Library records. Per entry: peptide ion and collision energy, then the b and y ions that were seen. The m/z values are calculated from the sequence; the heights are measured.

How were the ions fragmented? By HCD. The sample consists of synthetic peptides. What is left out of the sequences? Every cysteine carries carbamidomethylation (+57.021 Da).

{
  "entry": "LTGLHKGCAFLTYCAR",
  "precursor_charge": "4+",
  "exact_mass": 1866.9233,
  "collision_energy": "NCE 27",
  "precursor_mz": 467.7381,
  "msms": [[1085.5560, 5, "b_10"], [938.4877, 3, "b_9"], [783.3818, 6, "y_6"], [670.2977, 50, "y_5"], [650.3475, 17, "b_12 2+"], [599.8237, 29, "b_11 2+"], [569.2501, 91, "y_4"], [543.2817, 43, "b_10 2+"], [469.7475, 6, "b_9 2+"], [434.2289, 2, "b_8 2+"], [406.1867, 100, "y_3"], [400.2182, 1, "b_11 3+"], [362.5235, 5, "b_10 3+"], [335.6525, 5, "y_5 2+"], [285.1287, 17, "y_4 2+"], [272.1605, 1, "b_3"], [246.1561, 24, "y_2"], [215.1390, 26, "b_2"], [203.5970, 5, "y_3 2+"], [175.1190, 11, "y_1"]]
}

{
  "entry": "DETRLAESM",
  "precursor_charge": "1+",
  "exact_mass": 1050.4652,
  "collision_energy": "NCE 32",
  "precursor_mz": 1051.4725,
  "msms": [[936.4455, 78, "y_8"], [902.4214, 14, "b_8"], [815.3893, 40, "b_7"], [807.4029, 100, "y_7"], [615.3097, 9, "b_5"], [502.2256, 24, "b_4"], [245.0768, 12, "b_2"]]
}

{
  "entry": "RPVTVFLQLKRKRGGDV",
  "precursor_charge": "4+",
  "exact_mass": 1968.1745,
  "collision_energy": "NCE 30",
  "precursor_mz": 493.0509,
  "msms": [[813.4981, 1, "b_7"], [808.9834, 3, "y_14 2+"], [758.4595, 19, "y_13 2+"], [708.9254, 100, "y_12 2+"], [700.4141, 28, "b_6"], [635.3911, 69, "y_11 2+"], [618.0391, 3, "b_16 3+"], [578.8491, 54, "y_10 2+"], [553.3456, 46, "b_5"], [514.8198, 11, "y_9 2+"], [505.9755, 4, "y_13 3+"], [472.9526, 26, "y_12 3+"], [458.2778, 3, "y_8 2+"], [454.2773, 51, "b_4"], [423.9298, 7, "y_11 3+"], [353.2296, 17, "b_3"], [350.7107, 2, "b_6 2+"], [277.1765, 1, "b_5 2+"], [254.1611, 6, "b_2"], [227.6423, 2, "b_4 2+"], [118.0863, 3, "y_1"]]
}

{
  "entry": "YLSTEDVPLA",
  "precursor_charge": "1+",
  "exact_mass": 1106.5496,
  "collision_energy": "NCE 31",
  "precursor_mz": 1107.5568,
  "msms": [[808.3723, 9, "b_7"], [709.3039, 65, "b_6"], [594.2770, 13, "b_5"], [399.2602, 13, "y_4"], [364.1867, 32, "b_3"], [300.1918, 100, "y_3"], [277.1547, 51, "b_2"], [203.1390, 13, "y_2"]]
}

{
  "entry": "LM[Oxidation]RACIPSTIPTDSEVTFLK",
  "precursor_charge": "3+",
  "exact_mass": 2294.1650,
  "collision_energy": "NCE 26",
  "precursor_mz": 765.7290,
  "msms": [[1159.5962, 23, "b_10"], [1136.5834, 100, "y_10"], [1046.5122, 18, "b_9"], [1039.5306, 7, "y_9"], [945.4645, 5, "b_8"], [938.4829, 7, "y_8"], [824.4456, 2, "y_15 2+"], [823.4560, 5, "y_7"], [767.9036, 2, "y_14 2+"], [761.3797, 25, "b_6"], [648.2956, 5, "b_5"], [625.3373, 5, "y_11 2+"], [580.3018, 7, "b_10 2+"], [568.7953, 71, "y_10 2+"], [523.7597, 22, "b_9 2+"], [508.3130, 2, "y_4"], [473.2359, 2, "b_8 2+"], [429.7198, 2, "b_7 2+"], [204.1363, 1, "y_3 2+"], [147.1128, 4, "y_1"]]
}

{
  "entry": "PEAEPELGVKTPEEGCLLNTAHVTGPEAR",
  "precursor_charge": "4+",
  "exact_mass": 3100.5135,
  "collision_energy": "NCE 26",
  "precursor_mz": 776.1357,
  "msms": [[1152.5756, 15, "y_11"], [1151.5942, 5, "b_11"], [1118.5437, 6, "b_21 2+"], [1090.5419, 9, "y_20 2+"], [1050.5466, 7, "b_10"], [1038.5327, 6, "y_10"], [1026.4944, 24, "y_19 2+"], [1002.1609, 14, "y_28 3+"], [976.4745, 66, "b_28 3+"], [975.9705, 62, "y_18 2+"], [975.4799, 6, "b_18 2+"], [959.1467, 54, "y_27 3+"], [937.4850, 10, "y_9"], [935.4677, 17, "y_26 3+"], [927.4442, 7, "y_17 2+"], [922.4517, 14, "b_9"], [918.9379, 5, "b_17 2+"], [892.4534, 100, "y_25 3+"], [877.4304, 21, "b_25 3+"], [866.4479, 22, "y_8"], [862.9229, 7, "y_16 2+"], [858.4233, 11, "b_24 3+"], [824.7407, 11, "b_23 3+"], [823.3832, 9, "b_8"], [817.0883, 10, "y_23 3+"], [798.4016, 14, "y_15 2+"], [791.7179, 10, "b_22 3+"], [782.3805, 6, "b_15 2+"], [779.3936, 10, "y_22 3+"], [766.3618, 11, "b_7"], [729.3890, 24, "y_7"], [727.3636, 14, "y_20 3+"], [689.8755, 4, "y_13 2+"], [684.6653, 8, "y_19 3+"], [653.2777, 9, "b_6"], [650.9828, 16, "y_18 3+"], [633.3335, 10, "y_12 2+"], [630.3206, 37, "y_6"], [576.7914, 22, "y_11 2+"], [576.3008, 17, "b_11 2+"], [529.2729, 9, "y_5"], [519.7700, 6, "y_10 2+"], [472.2514, 5, "y_4"], [433.7276, 12, "y_8 2+"], [427.1823, 63, "b_4"], [298.1397, 26, "b_3"], [246.1561, 20, "y_2"], [227.1026, 58, "b_2"], [175.1190, 9, "y_1"]]
}

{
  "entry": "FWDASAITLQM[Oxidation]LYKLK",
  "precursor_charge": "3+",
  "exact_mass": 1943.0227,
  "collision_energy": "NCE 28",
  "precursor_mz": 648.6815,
  "msms": [[1337.7861, 1, "y_11"], [1266.7490, 3, "y_10"], [1153.6649, 13, "y_9"], [1052.6173, 5, "y_8"], [939.5332, 6, "y_7"], [898.9844, 26, "y_15 2+"], [811.4746, 4, "y_6"], [805.9448, 100, "y_14 2+"], [791.3723, 1, "b_7"], [748.4313, 19, "y_13 2+"], [712.9127, 13, "y_12 2+"], [669.3967, 5, "y_11 2+"], [664.4392, 2, "y_5"], [633.8781, 4, "y_10 2+"], [577.3361, 5, "y_9 2+"], [551.3552, 4, "y_4"], [526.8123, 2, "y_8 2+"], [520.2191, 2, "b_4"], [449.1819, 7, "b_3"], [388.2918, 3, "y_3"], [334.1550, 23, "b_2"], [260.1969, 4, "y_2"], [147.1128, 5, "y_1"]]
}

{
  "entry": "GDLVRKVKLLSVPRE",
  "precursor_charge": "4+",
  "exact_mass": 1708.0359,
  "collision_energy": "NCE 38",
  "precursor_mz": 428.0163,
  "msms": [[1009.6517, 1, "b_9"], [941.5778, 1, "y_8"], [896.5676, 1, "b_8"], [813.4828, 3, "y_7"], [768.4727, 2, "b_7"], [712.4590, 1, "y_12 2+"], [700.3988, 8, "y_6"], [669.4042, 2, "b_6"], [654.9218, 1, "b_12 2+"], [605.3875, 3, "b_11 2+"], [587.3148, 22, "y_5"], [561.8715, 1, "b_10 2+"], [551.3455, 1, "y_14 3+"], [541.3093, 2, "b_5"], [513.0031, 1, "y_13 3+"], [505.3295, 2, "b_9 2+"], [500.2827, 7, "y_4"], [475.3084, 1, "y_12 3+"], [471.2926, 1, "y_8 2+"], [469.3012, 1, "b_13 3+"], [448.7874, 2, "b_8 2+"], [401.2143, 100, "y_3"], [384.7400, 1, "b_7 2+"], [304.1616, 8, "y_2"], [286.1397, 4, "b_3"], [250.6450, 1, "y_4 2+"], [201.1108, 8, "y_3 2+"], [173.0557, 6, "b_2"], [148.0604, 1, "y_1"]]
}

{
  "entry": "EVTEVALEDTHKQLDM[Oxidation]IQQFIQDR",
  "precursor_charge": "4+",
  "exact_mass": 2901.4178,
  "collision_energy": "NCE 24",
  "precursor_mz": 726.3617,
  "msms": [[1186.5756, 2, "b_20 2+"], [1173.0813, 3, "y_19 2+"], [1137.5627, 3, "y_18 2+"], [1113.0414, 4, "b_19 2+"], [1081.0208, 5, "y_17 2+"], [1049.0121, 5, "b_18 2+"], [1047.5582, 4, "y_8"], [1016.4995, 6, "y_16 2+"], [986.4677, 5, "b_9"], [984.9828, 7, "b_17 2+"], [958.9860, 6, "y_15 2+"], [934.4741, 29, "y_7"], [928.4407, 7, "b_16 2+"], [892.1096, 94, "y_22 3+"], [871.4407, 13, "b_8"], [858.4270, 26, "y_21 3+"], [839.9327, 5, "y_13 2+"], [815.4128, 63, "y_20 3+"], [806.4155, 100, "y_6"], [797.4096, 3, "b_14 2+"], [791.3861, 5, "b_20 3+"], [782.3900, 92, "y_19 3+"], [758.7109, 22, "y_18 3+"], [742.3633, 9, "b_19 3+"], [740.8676, 6, "b_13 2+"], [711.8559, 3, "y_11 2+"], [699.6771, 3, "b_18 3+"], [678.3569, 90, "y_5"], [676.8383, 3, "b_12 2+"], [655.3139, 3, "y_10 2+"], [639.6597, 4, "y_15 3+"], [629.3141, 3, "b_6"], [597.8004, 3, "y_9 2+"], [558.2770, 6, "b_5"], [531.2885, 69, "y_4"], [524.2827, 3, "y_8 2+"], [467.7407, 13, "y_7 2+"], [459.2086, 9, "b_4"], [418.2045, 50, "y_3"], [403.7114, 6, "y_6 2+"], [339.6821, 9, "y_5 2+"], [330.1660, 21, "b_3"], [290.1459, 12, "y_2"], [266.1479, 5, "y_4 2+"], [229.1183, 36, "b_2"], [175.1190, 14, "y_1"]]
}

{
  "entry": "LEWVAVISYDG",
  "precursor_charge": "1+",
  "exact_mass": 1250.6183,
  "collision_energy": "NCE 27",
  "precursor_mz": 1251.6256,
  "msms": [[898.5033, 8, "b_8"], [811.4713, 36, "b_7"], [724.3512, 5, "y_7"], [698.3872, 100, "b_6"], [599.3188, 94, "b_5"], [528.2817, 27, "b_4"], [429.2133, 33, "b_3"], [243.1339, 7, "b_2"]]
}

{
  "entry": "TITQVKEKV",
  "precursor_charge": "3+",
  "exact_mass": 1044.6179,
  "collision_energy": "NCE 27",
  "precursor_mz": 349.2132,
  "msms": [[831.4935, 9, "y_7"], [730.4457, 10, "y_6"], [602.3872, 47, "y_5"], [503.3188, 21, "y_4"], [472.7924, 18, "y_8 2+"], [464.7767, 5, "b_8 2+"], [416.2504, 100, "y_7 2+"], [375.2238, 9, "y_3"], [365.7265, 6, "y_6 2+"], [316.1867, 1, "b_3"], [301.6972, 1, "y_5 2+"], [246.1812, 10, "y_2"], [215.1390, 15, "b_2"], [118.0863, 8, "y_1"]]
}

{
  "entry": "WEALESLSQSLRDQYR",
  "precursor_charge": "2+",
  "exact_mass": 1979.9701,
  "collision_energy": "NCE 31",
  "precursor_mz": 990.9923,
  "msms": [[1515.7438, 40, "b_13"], [833.4314, 90, "y_14 2+"], [676.8495, 48, "y_11 2+"], [581.2678, 11, "y_4"], [500.2504, 3, "b_4"], [466.2408, 100, "y_3"], [387.1663, 26, "b_3"], [338.1823, 8, "y_2"], [316.1292, 18, "b_2"], [175.1190, 40, "y_1"]]
}

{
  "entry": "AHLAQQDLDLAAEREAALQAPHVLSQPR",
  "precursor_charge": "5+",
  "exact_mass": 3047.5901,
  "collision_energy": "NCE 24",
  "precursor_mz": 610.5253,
  "msms": [[992.4796, 9, "b_9"], [933.5265, 2, "y_8"], [877.4526, 2, "b_8"], [843.4454, 2, "y_23 3+"], [831.4157, 2, "b_15 2+"], [800.7592, 19, "y_22 3+"], [764.3686, 28, "b_7"], [762.4169, 24, "y_21 3+"], [724.7222, 100, "y_20 3+"], [688.8439, 1, "b_13 2+"], [686.3799, 45, "y_19 3+"], [658.8753, 3, "y_12 2+"], [649.3416, 43, "b_6"], [648.6852, 74, "y_18 3+"], [625.0062, 35, "y_17 3+"], [601.3271, 7, "y_16 3+"], [600.3464, 2, "y_5"], [588.8040, 1, "b_11 2+"], [566.8147, 2, "y_10 2+"], [558.3129, 2, "y_15 3+"], [553.2855, 3, "b_10 2+"], [521.2831, 15, "b_5"], [502.7854, 2, "y_9 2+"], [496.7434, 7, "b_9 2+"], [487.2623, 1, "y_4"], [467.2669, 4, "y_8 2+"], [439.2299, 6, "b_8 2+"], [418.7405, 1, "y_7 2+"], [393.2245, 7, "b_4"], [382.6879, 19, "b_7 2+"], [325.1745, 4, "b_6 2+"], [322.1874, 4, "b_3"], [272.1717, 1, "y_2"], [261.1452, 4, "b_5 2+"], [209.1033, 3, "b_2"], [175.1190, 1, "y_1"]]
}